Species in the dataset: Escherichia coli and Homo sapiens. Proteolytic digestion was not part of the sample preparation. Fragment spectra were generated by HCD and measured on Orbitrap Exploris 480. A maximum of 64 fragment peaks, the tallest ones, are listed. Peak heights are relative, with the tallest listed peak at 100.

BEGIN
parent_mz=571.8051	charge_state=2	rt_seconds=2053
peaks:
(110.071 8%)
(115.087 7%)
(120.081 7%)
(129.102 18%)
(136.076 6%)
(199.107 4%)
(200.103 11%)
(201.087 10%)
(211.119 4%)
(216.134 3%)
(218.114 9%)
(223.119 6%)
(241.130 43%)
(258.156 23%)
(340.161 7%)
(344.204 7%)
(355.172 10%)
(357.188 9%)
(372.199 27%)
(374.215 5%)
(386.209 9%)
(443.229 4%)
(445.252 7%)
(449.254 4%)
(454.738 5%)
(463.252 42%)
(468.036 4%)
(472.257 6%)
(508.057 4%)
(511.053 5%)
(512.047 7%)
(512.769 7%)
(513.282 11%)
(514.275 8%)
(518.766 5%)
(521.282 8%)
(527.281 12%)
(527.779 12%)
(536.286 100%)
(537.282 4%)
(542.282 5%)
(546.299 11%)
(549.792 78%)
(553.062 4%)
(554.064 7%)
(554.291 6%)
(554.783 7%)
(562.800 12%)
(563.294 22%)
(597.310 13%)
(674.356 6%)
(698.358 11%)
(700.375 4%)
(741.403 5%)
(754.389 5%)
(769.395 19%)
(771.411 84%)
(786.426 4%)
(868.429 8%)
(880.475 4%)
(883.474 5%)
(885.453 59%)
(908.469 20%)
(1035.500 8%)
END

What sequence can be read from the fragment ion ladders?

Neutral mass 1141.596 Da (precursor m/z 571.8051, 2+).

Stepping through the y ions from the C-terminus, beginning from water plus a proton (19.018):
y2 218.114: +199.096 = possibly A + Q
y3 374.215: +156.101 = R
y4 445.252: +71.037 = A
y5 546.299: +101.047 = T
y6 674.356: +128.057 = Q
y7 771.411: +97.055 = P
y8 885.453: +114.042 = N
Beyond the last y ion, up to the whole peptide (MH+): 257.15 = possibly E + K, or R + T

Reading the b ions from the N-terminus, with a proton (1.007) as the start:
b2 258.156: +257.149 = possibly E + K, or R + T
b3 372.199: +114.043 = N
b5 597.310: +225.111 = possibly P + Q
b6 698.358: +101.048 = T
b7 769.395: +71.037 = A
What is left from the last b ion to MH+ less water: 355.20 = an open gap

From these steps alone: [257.149 Da]NPQTAR[199.096 Da].

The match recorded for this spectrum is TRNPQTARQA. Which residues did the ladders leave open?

The gap of 257.149 is TR, calculated 257.149.
The gap of 199.096 is QA, calculated 199.096.
Calculated mass 1141.595 Da; observed 1141.596 Da.

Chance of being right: 99%
Annotated peaks: 200.103 is y2-H2O | 201.087 is y2-NH3 | 218.114 is y2 | 241.130 is b2-NH3 | 258.156 is b2 | 340.161 is internal-NPQ | 344.204 is a3 | 355.172 is b3-NH3 | 357.188 is y3-NH3 | 372.199 is b3 | 374.215 is y3 | 386.209 is y7++ | 443.229 is y8++ | 445.252 is y4 | 454.738 is b8-NH3++ | 463.252 is b8++ | 512.769 is y9-NH3++ | 518.766 is b9-NH3++ | 521.282 is y9++ | 527.281 is b9++ | 527.779 is b9++ isotope | 546.299 is y5 | 562.800 is prec-H2O++ | 563.294 is prec-NH3++ | 597.310 is b5 | 674.356 is y6 | 698.358 is b6 | 741.403 is a7 | 754.389 is y7-NH3 | 769.395 is b7 | 771.411 is y7 | 868.429 is y8-NH3 | 885.453 is y8 | 908.469 is b8-NH3